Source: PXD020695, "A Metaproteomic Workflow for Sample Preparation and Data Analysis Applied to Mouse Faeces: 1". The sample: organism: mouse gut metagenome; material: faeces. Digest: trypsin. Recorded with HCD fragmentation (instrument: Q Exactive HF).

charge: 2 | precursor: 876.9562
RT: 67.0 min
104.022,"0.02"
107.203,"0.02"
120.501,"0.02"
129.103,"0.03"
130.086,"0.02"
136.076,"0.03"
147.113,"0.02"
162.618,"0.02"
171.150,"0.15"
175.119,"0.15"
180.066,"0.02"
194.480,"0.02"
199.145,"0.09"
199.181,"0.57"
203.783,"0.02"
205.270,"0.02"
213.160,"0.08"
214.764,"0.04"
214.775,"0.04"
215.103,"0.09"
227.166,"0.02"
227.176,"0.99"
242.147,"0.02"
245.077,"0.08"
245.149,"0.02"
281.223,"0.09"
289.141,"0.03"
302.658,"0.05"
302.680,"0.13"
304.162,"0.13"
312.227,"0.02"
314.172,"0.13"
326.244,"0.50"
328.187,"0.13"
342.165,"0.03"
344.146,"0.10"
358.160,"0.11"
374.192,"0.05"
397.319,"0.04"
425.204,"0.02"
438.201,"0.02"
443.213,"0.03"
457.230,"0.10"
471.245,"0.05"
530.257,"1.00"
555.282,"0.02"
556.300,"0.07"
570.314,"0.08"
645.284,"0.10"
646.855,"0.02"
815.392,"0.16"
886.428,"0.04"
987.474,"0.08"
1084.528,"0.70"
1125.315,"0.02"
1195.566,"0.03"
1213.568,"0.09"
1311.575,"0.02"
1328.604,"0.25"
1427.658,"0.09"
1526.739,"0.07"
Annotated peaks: 175.12 = y1; 199.18 = internal LI-CO; 213.16 = b2; 215.10 = internal VD; 227.18 = internal LI; 245.08 = internal DE; 304.16 = y2; 326.24 = b3; 328.19 = internal IVD; 344.15 = internal VDE; 457.23 = internal IVDE; 530.26 = y4; 555.28 = internal PTAGLD; 645.28 = y5; 815.39 = y7; 886.43 = y8; 987.47 = y9; 1084.53 = y10; 1195.57 = y11-H2O; 1213.57 = y11; 1311.58 = y12-NH3; 1328.60 = y12; 1427.66 = y13
First choice: VLIVDEPTAGLDPEER
Conf.: high
Mods: none
Molecular formula: C76H125N19O28
Bonds covered: 12 of 15